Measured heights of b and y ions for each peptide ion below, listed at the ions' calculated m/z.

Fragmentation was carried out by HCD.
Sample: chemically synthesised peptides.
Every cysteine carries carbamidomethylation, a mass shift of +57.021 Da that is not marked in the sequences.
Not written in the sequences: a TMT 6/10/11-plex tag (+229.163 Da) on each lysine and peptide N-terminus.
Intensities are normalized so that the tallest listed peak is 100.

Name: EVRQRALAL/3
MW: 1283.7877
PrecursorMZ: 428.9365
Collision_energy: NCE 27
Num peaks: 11
132.102 17 y1
203.139 10 y2
307.695 8 b3 2+
359.213 47 b1
414.264 1 y7 2+
449.775 3 b5 2+
463.798 100 y8 2+
541.835 2 b7 2+
543.361 1 y5
577.354 4 b8 2+
671.420 4 y6

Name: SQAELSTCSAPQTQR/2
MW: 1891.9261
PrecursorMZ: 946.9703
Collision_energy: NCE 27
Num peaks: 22
175.119 12 y1
303.178 3 y2
317.202 14 b1
404.225 5 y3
445.261 14 b2
516.298 13 b3
629.337 27 y5
645.341 25 b4
700.374 6 y6
758.425 19 b5
845.457 10 b6
946.504 100 b7
1048.484 7 y9
1106.535 3 b8
1135.516 14 y10
1193.567 5 b9
1248.600 9 y11
1264.604 19 b10
1377.643 5 y12
1448.680 4 y13
1576.738 2 y14
1718.822 2 b14

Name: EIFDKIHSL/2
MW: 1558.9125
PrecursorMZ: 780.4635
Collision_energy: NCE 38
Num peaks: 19
110.071 24 imm H
219.134 2 y2
356.193 38 y3
359.213 85 b1
469.277 3 y4
472.297 39 b2
546.329 71 b5 2+
601.361 3 y8 2+
602.871 64 b6 2+
619.365 19 b3
671.400 97 b7 2+
714.916 38 b8 2+
734.392 100 b4
826.535 44 y5
941.562 10 y6
1088.630 19 y7
1091.650 16 b5
1201.714 12 y8
1204.734 8 b6

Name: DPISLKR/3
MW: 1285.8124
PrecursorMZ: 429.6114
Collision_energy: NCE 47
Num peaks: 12
175.119 49 y1
266.692 1 y2 2+
323.234 1 y3 2+
345.197 100 b1
366.750 2 y4 2+
423.292 2 y5 2+
442.250 24 b2
471.819 16 y6 2+
555.334 9 b3
642.366 7 b4
732.493 2 y4
845.577 1 y5

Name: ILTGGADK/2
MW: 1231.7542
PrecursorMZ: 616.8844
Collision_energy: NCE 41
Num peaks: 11
343.254 87 b1
376.276 100 y1
456.338 34 b2
491.303 15 y2
557.386 14 b3
619.361 7 y4
676.383 21 y5
742.466 6 b6
777.430 28 y6
857.493 22 b7
890.514 33 y7

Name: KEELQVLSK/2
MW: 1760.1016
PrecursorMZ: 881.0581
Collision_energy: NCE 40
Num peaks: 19
376.276 68 y1
463.308 64 y2
479.802 9 b4 2+
543.832 45 b5 2+
576.392 49 y3
587.428 44 b1
593.366 12 b6 2+
675.460 26 y4
716.471 29 b2
803.519 25 y5
845.513 65 b3
916.603 18 y6
958.597 38 b4
1045.646 12 y7
1086.656 100 b5
1174.688 14 y8
1185.724 54 b6
1298.808 23 b7
1385.840 10 b8

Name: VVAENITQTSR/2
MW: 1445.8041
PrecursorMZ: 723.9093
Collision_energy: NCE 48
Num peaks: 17
175.119 56 y1
262.151 18 y2
329.239 100 b1
363.199 9 y3
428.307 53 b2
491.257 5 y4
499.344 36 b3
510.259 2 y9 2+
592.305 4 y5
628.387 36 b4
705.389 2 y6
742.430 31 b5
819.432 4 y7
855.514 2 b6
1019.512 2 y9
1118.580 2 y10
1272.700 1 b10

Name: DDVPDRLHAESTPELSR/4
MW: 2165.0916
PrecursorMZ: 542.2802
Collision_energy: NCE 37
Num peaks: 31
175.119 13 y1
262.151 8 y2
301.169 40 y5 2+
345.197 7 b1
351.693 1 y6 2+
375.235 32 y3
393.210 23 b8 3+
416.889 8 b9 3+
459.904 16 b10 3+
460.224 70 b2
464.240 20 b6 2+
488.914 9 b11 3+
504.278 36 y4
520.782 27 b7 2+
522.597 1 b12 3+
536.609 2 y14 3+
559.292 14 b3
589.312 71 b8 2+
601.330 100 y5
624.830 22 b9 2+
689.352 31 b10 2+
698.371 2 y12 2+
702.378 6 y6
732.868 14 b11 2+
755.884 1 y13 2+
771.372 8 b5
783.391 5 b12 2+
789.410 16 y7
804.410 6 y14 2+
918.453 5 y8
989.490 2 y9

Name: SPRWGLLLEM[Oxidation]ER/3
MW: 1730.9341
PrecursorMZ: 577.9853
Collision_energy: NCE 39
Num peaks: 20
175.119 84 y1
285.682 37 b3 2+
304.162 14 y2
317.202 28 b1
378.721 3 b4 2+
407.232 6 b5 2+
451.197 6 y3
463.774 14 b6 2+
520.316 42 b7 2+
576.858 52 b8 2+
580.240 9 y4
641.379 100 b9 2+
693.324 10 y5
714.897 5 b10 2+
779.418 6 b11 2+
806.408 6 y6
976.513 3 y8
1039.625 3 b7
1162.593 2 y9
1281.752 3 b9